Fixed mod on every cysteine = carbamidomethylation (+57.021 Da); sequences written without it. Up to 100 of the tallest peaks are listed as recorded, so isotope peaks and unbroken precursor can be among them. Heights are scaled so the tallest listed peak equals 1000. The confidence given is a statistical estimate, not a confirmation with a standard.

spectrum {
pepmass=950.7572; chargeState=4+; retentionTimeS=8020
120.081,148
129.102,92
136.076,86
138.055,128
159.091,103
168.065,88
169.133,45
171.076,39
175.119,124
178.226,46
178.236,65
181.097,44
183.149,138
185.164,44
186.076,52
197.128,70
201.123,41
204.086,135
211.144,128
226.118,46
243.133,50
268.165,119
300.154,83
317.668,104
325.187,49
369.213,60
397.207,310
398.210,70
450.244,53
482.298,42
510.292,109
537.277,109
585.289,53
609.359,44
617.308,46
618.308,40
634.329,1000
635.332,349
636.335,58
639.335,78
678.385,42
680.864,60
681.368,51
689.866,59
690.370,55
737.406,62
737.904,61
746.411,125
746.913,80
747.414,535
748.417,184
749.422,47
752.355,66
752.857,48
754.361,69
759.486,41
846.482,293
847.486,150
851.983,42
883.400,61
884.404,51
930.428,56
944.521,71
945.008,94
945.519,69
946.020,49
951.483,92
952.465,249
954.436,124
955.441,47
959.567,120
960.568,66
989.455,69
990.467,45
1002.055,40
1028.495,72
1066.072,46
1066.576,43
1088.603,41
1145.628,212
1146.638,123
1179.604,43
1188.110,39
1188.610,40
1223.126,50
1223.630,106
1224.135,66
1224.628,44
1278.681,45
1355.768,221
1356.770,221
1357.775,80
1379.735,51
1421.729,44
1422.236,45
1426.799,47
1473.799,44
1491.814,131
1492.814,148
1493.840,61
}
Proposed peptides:
1. KAPVILHTSQSN(deam)TIPLGELEDEAPLGELVLPSGAFR, 0.90
2. KAPVILHTSQ(deam)SNTIPLGELEDEAPLGELVLPSGAFR, 0.05
Modifications: deamidation on N12
Formula: C170H275N43O55
Theoretical neutral mass: 3799.0044 Da
Bonds covered: 14 of 35
Protein match: Cartilage intermediate layer protein 2 (CILP2, Q8IUL8)
Protein positions: 557-592
Protein's organism: Homo sapiens
Fragment assignments under the best match:
120.08 imm. F
169.13 internal PV-CO
175.12 y1
183.15 internal IP-CO
197.13 internal PV
211.14 internal IP
243.13 internal EL
268.17 internal APV
300.15 internal LGE
317.67 y6²⁺
397.21 internal PLGE
398.21 internal PLGE isotope
450.24 y4
510.29 internal PLGEL
537.28 y5
609.36 internal PLGELV
617.31 y6-NH3
634.33 y6
635.33 y6 isotope
636.34 y6 2nd isotope
639.34 internal PLGELE
678.39 y13²⁺
680.86 b13-H2O²⁺
681.37 b13-H2O²⁺ isotope
689.87 b13²⁺
690.37 b13²⁺ isotope
737.41 b14-H2O²⁺
737.90 b14-H2O²⁺ isotope
746.41 b14²⁺
746.91 b14²⁺ isotope
747.41 y7
748.42 y7 isotope
749.42 y7 2nd isotope
759.49 b7
846.48 y8
847.49 y8 isotope
959.57 y9
960.57 y9 isotope
1088.60 y10
1145.63 y11
1146.64 y11 isotope
1223.13 b23²⁺
1223.63 b23²⁺ isotope
1224.14 b23²⁺ 2nd isotope
1224.63 b23²⁺ 3rd isotope
1355.77 y13
1356.77 y13 isotope
1357.78 y13 2nd isotope
1426.80 y14
1473.80 b14-H2O
1491.81 b14
1492.81 b14 isotope

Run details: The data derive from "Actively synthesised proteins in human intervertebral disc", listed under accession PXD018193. The sample material stems from Homo sapiens. The sample: material: annulus fibrosus; treatment: ex vivo explant culture with heavy arginine and lysine in hypoxia (1% oxygen); time: 7 days; medium: arginine- and lysine-free alpha-MEM with 10% dialysed FBS, Arg6 and Lys4. The peptides result from digestion with trypsin. Which instrument and fragmentation? Orbitrap Fusion Lumos and HCD.